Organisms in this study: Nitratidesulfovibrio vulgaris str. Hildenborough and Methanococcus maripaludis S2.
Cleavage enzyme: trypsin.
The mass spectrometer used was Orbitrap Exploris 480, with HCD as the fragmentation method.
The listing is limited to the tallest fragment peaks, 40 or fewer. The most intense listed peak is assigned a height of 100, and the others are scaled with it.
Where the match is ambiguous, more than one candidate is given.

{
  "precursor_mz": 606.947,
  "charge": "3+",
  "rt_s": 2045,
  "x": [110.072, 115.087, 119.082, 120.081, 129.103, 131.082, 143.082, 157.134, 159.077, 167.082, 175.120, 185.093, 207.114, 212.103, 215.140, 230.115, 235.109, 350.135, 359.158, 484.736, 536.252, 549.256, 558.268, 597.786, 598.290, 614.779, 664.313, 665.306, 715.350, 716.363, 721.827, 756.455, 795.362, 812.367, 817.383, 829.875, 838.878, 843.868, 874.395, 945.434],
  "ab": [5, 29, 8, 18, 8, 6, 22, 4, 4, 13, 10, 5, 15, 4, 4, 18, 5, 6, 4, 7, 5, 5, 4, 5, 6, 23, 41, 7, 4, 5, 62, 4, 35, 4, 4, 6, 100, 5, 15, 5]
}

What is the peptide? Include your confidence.
AASFDVMERFETMER, probability 99%

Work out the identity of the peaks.
m/z 175.120: y1
m/z 536.252: y4
m/z 812.367: y6
m/z 484.736: y7(2+)
m/z 549.256: y8(2+)
m/z 614.779: y9(2+)
m/z 664.313: y10(2+)
m/z 721.827: y11(2+)
m/z 795.362: y12(2+)
m/z 838.878: y13(2+)
m/z 874.395: y14(2+)
m/z 143.082: b2
m/z 230.115: b3
m/z 829.875: y13-H2O(2+)
m/z 212.103: b3-H2O
m/z 115.087: a2
m/z 131.082: internal AS-CO
m/z 159.077: internal AS
m/z 207.114: internal SF-CO
m/z 235.109: internal SF
m/z 350.135: internal SFD
m/z 120.081: imm F